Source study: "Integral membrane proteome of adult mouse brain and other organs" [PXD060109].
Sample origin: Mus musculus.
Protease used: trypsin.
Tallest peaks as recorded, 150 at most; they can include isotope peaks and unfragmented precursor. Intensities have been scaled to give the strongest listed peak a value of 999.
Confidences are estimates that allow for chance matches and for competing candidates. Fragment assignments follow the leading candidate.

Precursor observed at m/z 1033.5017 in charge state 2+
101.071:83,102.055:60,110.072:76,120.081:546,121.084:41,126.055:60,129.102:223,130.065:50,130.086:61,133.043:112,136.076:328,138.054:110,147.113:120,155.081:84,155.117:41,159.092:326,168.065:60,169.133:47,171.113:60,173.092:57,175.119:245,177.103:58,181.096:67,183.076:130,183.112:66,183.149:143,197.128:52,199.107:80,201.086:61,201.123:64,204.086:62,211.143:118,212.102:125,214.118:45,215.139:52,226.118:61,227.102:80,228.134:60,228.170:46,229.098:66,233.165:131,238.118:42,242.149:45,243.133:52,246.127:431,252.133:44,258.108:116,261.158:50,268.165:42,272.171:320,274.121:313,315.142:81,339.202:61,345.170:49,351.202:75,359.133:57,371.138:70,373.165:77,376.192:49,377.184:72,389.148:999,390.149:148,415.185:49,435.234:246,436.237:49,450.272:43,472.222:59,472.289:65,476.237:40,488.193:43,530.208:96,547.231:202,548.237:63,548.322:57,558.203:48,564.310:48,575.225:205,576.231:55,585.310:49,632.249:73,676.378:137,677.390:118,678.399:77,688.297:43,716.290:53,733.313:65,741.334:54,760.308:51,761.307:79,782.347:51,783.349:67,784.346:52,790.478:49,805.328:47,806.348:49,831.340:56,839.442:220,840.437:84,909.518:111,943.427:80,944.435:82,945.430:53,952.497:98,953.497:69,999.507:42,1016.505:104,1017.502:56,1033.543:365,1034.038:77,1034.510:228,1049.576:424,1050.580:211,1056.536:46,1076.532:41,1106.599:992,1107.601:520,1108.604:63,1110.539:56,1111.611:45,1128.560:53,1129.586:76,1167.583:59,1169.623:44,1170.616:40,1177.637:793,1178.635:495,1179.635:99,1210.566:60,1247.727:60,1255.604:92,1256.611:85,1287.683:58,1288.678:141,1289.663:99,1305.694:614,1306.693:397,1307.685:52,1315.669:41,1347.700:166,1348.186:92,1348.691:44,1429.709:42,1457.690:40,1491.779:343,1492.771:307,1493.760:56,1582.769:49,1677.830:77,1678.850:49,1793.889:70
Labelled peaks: y1 +R 175.119, y2 +P 272.171, y3 +Y 435.234, y4 +I 548.322, y5 +Q 676.378, y6 +Y 839.442, y8 +PI 1049.576, y9 +G 1106.599, y10 +A 1177.637, y11 +Q 1305.694, y12 +W 1491.779, b2 +C[Carbamidomethyl]L 274.121, b3 +D 389.148, b4 +W 575.225, b5 +W 761.307, y11-NH3 1288.678, b3-H2O 371.138, a1 133.043, a2 246.127, a4 547.231, a5 733.313, internal-GP 155.081, internal-PI-CO 183.149, internal-PI 211.143, internal-AGP 226.118, internal-QI 242.149, internal-GPI 268.165, internal-AGPI 339.202, internal-WW-CO 345.170, internal-WW 373.165, internal-DWW 488.193, imm Q 101.071, imm Y 136.076, imm W 159.092, b3 M+1 390.149, y3 M+1 436.237, a4 M+1 548.237, b4 M+1 576.231, y8 M+1 1050.580, y9 M+1 1107.601, y9 M+2 1108.604, y10 M+1 1178.635, y10 M+2 1179.635, y11 M+1 1306.693, y11 M+2 1307.685, y12 M+1 1492.771
Shortlist:
#1 C[Carbamidomethyl]LDWWQAGPIYQIYPR (99%)
Formula: C98H136N24O24S
Monoisotopic mass: 2064.9880 Da
Precursor mass error: +0.4 ppm
Share of listed intensity explained: 58%
Cleavages seen: 13 of 15
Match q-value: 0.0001
Organism: Mus musculus
Measured neutral mass: 2064.989 Da
Residues whose order the peaks leave open: C1-L2, P9-I10